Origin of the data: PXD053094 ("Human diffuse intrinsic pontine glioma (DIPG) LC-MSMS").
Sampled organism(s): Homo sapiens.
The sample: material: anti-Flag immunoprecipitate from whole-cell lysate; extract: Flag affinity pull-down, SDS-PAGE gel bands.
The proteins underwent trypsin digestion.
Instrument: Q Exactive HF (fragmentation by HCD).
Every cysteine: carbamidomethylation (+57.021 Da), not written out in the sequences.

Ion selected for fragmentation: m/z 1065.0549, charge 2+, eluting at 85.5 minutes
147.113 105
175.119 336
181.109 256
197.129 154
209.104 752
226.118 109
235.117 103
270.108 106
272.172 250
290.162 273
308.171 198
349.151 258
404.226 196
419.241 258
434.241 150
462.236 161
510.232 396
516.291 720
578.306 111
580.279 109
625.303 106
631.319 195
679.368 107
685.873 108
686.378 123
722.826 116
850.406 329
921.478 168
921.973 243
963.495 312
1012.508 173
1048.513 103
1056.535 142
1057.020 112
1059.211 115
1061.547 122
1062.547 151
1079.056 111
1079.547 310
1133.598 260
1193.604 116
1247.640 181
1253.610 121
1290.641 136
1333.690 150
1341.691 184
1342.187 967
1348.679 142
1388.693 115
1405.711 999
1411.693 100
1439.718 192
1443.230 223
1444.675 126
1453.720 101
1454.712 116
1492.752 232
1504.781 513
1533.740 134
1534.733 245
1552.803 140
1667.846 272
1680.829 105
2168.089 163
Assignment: FSNLYVGTNGIISTQDFPR
Estimated confidence: 0.90
Also possible: none in contention
PTMs: none | Theoretical neutral mass: 2128.0589 Da | Error: +17.1 ppm | Matched intensity: 34% | Bonds covered: 12 of 18 | Protein: Nidogen-2 (NID2, Q14112) | Residues: 72-90 | Organism: Homo sapiens | Measured neutral mass: 2128.095 Da | Residues whose order the peaks leave open: F1-N3, G10-I11, S13-D16
Labelled peaks: 175.119 y1+, 272.172 y2+, 419.241 y3+, 850.406 y7+, 963.495 y8+, 1133.598 y10+, 1247.640 y11+, 1348.679 y12+, 1405.711 y13+, 1504.781 y14+, 1667.846 y15+, 349.151 b3+, 462.236 b4+, 625.303 b5+, 1388.693 y13-NH3+, 434.241 a4+, 1056.535 precursor-NH3++